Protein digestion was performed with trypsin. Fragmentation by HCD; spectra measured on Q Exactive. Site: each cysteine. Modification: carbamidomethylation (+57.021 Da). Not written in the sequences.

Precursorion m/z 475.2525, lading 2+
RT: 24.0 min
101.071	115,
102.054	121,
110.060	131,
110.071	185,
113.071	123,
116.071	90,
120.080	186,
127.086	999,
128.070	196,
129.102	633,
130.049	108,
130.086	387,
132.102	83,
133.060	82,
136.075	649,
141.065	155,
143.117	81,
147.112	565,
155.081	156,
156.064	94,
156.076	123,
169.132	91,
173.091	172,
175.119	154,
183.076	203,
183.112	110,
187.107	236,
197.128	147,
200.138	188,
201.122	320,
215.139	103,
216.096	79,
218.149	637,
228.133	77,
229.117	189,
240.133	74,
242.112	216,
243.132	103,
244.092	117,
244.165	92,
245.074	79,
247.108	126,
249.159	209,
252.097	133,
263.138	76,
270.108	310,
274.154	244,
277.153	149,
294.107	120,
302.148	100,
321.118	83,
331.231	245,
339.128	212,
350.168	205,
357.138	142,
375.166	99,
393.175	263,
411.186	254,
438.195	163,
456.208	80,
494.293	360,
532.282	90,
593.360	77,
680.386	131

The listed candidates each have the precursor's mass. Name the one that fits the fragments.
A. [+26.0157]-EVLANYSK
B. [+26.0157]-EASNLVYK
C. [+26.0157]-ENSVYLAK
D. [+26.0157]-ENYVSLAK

[+26.0157]-ENSVYLAK, listed as C.

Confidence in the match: fairly confident, 90%
Fragment matches: 136.075 = immonium Y | 218.149 = y2 | 129.102 = y1-H2O | 147.112 = y1 | 130.086 = y1-NH3 | 494.293 = y4 | 201.122 = y2-NH3 | 270.108 = b2 | 331.231 = y3 | 242.112 = a2 | 339.128 = b3-H2O | 350.168 = internal SVY | 128.070 = a1 | 200.138 = y2-H2O | 438.195 = b4-H2O | 357.138 = b3 | 252.097 = b2-H2O | 680.386 = y6 | 102.054 = immonium E | 156.064 = b1 | 456.208 = b4 | 593.360 = y5